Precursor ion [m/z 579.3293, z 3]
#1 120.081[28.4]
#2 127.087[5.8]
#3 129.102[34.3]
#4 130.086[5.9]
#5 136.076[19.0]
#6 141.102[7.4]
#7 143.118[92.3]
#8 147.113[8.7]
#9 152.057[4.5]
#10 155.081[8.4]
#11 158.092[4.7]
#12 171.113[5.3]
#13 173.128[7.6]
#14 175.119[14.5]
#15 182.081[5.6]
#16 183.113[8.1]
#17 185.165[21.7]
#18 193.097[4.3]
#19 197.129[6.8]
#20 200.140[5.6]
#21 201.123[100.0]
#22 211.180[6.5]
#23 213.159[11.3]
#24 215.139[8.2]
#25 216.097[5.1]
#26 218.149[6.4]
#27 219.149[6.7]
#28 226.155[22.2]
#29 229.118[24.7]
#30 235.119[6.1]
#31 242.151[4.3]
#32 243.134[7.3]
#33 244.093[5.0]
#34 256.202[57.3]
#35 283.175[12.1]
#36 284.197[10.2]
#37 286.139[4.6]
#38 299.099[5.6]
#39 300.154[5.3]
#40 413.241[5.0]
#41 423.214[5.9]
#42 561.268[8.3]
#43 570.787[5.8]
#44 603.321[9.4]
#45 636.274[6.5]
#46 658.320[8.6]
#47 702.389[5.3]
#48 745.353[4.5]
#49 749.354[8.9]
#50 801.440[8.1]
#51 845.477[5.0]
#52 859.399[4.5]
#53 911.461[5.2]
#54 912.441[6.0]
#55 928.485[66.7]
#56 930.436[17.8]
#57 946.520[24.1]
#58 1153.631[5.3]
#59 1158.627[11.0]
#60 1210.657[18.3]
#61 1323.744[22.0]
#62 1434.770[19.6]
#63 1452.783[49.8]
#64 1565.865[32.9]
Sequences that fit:
1. [+57.0215]-LLELGPKPEVAQQTR (prob. 85%)
Chemical formula: C76H130N22O24; Monoisotopic mass: 1734.9628 Da; Error: +1.9 ppm; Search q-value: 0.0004; Source protein: Coatomer subunit alpha (Copa, Q8CIE6); Residues: 1128-1142; Taxon: Mus musculus; Order taken from the database: P6-K7, P8-E9, A11-T14
Labelled peaks:
* 127.087 = GP-CO internal
* 143.118 = a1+
* 155.081 = GP internal
* 158.092 = y1-NH3+
* 171.113 = b1+
* 175.119 = y1+
* 201.123 = EV-CO internal
* 215.139 = LE-CO internal
* 226.155 = PK internal
* 229.118 = EV internal
* 243.134 = LE internal
* 256.202 = a2+
* 283.175 = GPK internal
* 284.197 = b2+
* 300.154 = ELG internal
* 413.241 = b3+
* 603.321 = y5+
* 702.389 = y6+
* 911.461 = y8-NH3+
* 928.485 = y8+
* 1153.631 = y10+
* 1210.657 = y11+
* 1323.744 = y12+
* 1434.770 = y13-H2O+
* 1452.783 = y13+
* 1565.865 = y14+

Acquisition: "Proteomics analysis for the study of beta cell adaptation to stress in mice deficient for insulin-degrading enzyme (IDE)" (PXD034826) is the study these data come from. organism=Mus musculus. The sample: strain: NOD; material: pancreatic islets. The enzyme used for digestion was trypsin. The mass spectrometer used for acquisition was timsTOF. Peaks come from MaxQuant's processed lists, in which most multiply charged fragments are given as 1+.